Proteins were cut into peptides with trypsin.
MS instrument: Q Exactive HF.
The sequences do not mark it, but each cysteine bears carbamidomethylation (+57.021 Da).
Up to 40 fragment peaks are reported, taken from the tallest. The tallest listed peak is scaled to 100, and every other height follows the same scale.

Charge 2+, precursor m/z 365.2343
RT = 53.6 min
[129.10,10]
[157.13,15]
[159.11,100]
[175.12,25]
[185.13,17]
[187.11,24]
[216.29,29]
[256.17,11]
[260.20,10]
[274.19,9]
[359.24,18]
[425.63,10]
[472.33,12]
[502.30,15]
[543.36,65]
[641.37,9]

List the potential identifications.
SVALLAR (prob. 0.95)

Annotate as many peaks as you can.
AL-CO internal at 157.13, a2 at 159.11, y1 at 175.12, AL internal at 185.13, b2 at 187.11, y3 at 359.24, y4 at 472.33, y5 at 543.36

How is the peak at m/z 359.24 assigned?
Identity of m/z 359.24: y3 - the last 3 residues (LAR), charge 1+.